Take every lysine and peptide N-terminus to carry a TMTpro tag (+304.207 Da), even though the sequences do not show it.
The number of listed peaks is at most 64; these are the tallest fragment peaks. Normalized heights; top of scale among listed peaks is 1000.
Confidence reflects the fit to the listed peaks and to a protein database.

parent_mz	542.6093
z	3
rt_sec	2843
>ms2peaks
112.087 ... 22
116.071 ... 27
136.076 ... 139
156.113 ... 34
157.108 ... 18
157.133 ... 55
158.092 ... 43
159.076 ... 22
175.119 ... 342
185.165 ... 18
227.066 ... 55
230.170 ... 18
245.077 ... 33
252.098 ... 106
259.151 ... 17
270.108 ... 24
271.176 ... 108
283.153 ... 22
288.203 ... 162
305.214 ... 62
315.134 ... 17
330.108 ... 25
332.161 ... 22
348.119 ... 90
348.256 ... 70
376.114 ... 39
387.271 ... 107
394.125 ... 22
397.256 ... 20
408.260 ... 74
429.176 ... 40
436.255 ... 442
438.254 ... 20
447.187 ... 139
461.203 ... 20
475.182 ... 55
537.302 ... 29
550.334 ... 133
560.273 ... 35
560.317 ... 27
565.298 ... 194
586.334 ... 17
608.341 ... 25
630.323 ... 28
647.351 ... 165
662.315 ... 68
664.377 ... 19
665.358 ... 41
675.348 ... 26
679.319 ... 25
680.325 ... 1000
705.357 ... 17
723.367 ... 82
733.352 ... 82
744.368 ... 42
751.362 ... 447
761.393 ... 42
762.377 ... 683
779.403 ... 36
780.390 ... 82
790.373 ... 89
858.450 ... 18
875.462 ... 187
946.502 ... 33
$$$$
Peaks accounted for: no assignments
Shortlist: unknown
Observed mass: 1624.806 Da

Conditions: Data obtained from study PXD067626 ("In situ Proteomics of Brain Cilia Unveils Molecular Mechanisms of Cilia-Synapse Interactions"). The biological material was derived from Mus musculus. Cleaved with trypsin. Fragmentation type: HCD.